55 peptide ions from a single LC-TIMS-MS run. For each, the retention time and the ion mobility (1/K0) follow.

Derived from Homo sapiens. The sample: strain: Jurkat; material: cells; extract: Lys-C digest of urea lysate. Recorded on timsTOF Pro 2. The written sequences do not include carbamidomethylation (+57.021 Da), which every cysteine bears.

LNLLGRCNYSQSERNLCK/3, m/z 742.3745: 25.5 min, 1/K0 0.993
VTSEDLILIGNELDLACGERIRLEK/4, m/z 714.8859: 43.1 min, 1/K0 0.920
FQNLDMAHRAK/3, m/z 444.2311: 18.8 min, 1/K0 0.739
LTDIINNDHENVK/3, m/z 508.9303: 22.7 min, 1/K0 0.830
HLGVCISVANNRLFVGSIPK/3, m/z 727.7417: 35.3 min, 1/K0 1.008
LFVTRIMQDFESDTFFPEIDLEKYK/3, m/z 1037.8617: 50.7 min, 1/K0 1.135
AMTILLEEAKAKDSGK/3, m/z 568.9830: 27.0 min, 1/K0 0.862
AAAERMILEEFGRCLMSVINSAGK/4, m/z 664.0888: 52.0 min, 1/K0 0.875
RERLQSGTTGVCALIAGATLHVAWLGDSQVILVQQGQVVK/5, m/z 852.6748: 46.3 min, 1/K0 1.142
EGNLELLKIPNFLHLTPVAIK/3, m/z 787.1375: 46.8 min, 1/K0 1.024
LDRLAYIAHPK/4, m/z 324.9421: 22.3 min, 1/K0 0.714
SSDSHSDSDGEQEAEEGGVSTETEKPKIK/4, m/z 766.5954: 18.4 min, 1/K0 0.971
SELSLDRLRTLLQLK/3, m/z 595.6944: 42.0 min, 1/K0 0.866
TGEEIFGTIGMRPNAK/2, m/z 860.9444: 31.7 min, 1/K0 1.122
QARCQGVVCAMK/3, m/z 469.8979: 17.7 min, 1/K0 0.799
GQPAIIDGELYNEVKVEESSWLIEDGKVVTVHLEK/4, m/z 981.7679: 43.8 min, 1/K0 1.179
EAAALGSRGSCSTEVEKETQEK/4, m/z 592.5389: 18.4 min, 1/K0 0.892
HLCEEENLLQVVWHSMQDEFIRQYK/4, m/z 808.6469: 50.4 min, 1/K0 1.018
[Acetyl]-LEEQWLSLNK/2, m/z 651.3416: 34.2 min, 1/K0 0.950
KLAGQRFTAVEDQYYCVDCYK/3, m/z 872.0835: 29.0 min, 1/K0 0.980
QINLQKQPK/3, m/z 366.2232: 16.2 min, 1/K0 0.732
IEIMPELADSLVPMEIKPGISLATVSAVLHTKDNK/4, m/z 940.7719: 49.5 min, 1/K0 1.181
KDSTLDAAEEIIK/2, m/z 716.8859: 30.5 min, 1/K0 0.997
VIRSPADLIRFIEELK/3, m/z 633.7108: 51.0 min, 1/K0 0.924
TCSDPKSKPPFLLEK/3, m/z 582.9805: 25.1 min, 1/K0 0.851
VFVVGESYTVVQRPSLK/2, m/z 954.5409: 32.5 min, 1/K0 1.223
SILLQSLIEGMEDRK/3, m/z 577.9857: 45.3 min, 1/K0 0.841
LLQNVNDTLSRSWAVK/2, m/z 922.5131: 32.9 min, 1/K0 1.178
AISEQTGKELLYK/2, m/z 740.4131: 25.1 min, 1/K0 1.059
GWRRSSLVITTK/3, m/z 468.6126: 22.1 min, 1/K0 0.800
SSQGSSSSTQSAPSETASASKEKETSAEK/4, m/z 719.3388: 13.9 min, 1/K0 0.918
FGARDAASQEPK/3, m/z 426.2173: 16.4 min, 1/K0 0.754
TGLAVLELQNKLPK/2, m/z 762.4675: 35.2 min, 1/K0 1.105
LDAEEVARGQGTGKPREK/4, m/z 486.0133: 17.1 min, 1/K0 0.790
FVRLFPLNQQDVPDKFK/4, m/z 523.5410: 35.5 min, 1/K0 0.793
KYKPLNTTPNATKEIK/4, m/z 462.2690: 17.5 min, 1/K0 0.812
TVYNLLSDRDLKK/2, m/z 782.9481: 27.0 min, 1/K0 1.056
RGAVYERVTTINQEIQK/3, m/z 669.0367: 24.6 min, 1/K0 0.924
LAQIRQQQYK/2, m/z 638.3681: 17.1 min, 1/K0 0.960
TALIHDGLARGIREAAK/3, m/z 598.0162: 24.1 min, 1/K0 0.891
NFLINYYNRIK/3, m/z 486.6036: 34.1 min, 1/K0 0.790
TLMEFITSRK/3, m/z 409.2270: 32.7 min, 1/K0 0.732
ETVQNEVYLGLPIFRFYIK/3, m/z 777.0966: 50.0 min, 1/K0 1.015
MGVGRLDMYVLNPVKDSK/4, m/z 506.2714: 34.1 min, 1/K0 0.825
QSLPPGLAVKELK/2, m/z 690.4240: 26.7 min, 1/K0 1.027
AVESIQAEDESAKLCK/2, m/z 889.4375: 22.6 min, 1/K0 1.123
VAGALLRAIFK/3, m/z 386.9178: 37.7 min, 1/K0 0.740
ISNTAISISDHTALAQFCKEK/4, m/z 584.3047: 30.7 min, 1/K0 0.887
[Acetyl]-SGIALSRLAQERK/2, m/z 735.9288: 28.6 min, 1/K0 1.058
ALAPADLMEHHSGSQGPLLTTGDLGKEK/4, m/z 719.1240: 31.4 min, 1/K0 0.997
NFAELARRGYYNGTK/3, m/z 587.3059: 25.0 min, 1/K0 0.873
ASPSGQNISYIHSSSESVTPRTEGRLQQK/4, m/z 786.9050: 22.4 min, 1/K0 0.993
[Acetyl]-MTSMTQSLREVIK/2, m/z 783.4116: 40.9 min, 1/K0 1.114
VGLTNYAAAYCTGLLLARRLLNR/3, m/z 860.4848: 49.2 min, 1/K0 1.101
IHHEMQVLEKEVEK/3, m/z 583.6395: 22.3 min, 1/K0 0.883